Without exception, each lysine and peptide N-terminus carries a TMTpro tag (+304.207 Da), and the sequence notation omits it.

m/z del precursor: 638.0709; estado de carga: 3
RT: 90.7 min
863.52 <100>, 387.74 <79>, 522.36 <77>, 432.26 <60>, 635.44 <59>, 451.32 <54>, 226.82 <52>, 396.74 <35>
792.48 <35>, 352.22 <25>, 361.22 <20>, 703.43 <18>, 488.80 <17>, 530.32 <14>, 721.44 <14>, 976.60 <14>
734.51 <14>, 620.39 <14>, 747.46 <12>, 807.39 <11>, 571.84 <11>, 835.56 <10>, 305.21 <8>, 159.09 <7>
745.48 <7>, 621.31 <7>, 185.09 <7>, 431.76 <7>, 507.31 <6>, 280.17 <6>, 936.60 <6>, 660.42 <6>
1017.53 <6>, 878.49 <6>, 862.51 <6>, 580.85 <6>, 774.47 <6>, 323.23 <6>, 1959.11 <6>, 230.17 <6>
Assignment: TTLTAAITTVLAK 0.99
Elemental formula: C74[13C]14H156N16[15N]4O25
Explained intensity: 51%
Cleavages seen: 11 of 12
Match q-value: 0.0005
Neutral mass: 1911.191 Da
Order not fixed by the main ion series: T1-T2
Fragment matches:
ion	m/z
cleaved tag	305.21
y1	451.32
b2	507.31
y2	522.36
b3	620.39
y3	635.44
b4-H2O	703.43
b4	721.44
y4	734.51
b5-H2O	774.47
b5	792.48
y5	835.56
b6	863.52
y6	936.60
b7	976.60

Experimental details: Proteolysis was carried out with trypsin. Measured on Orbitrap Fusion Lumos.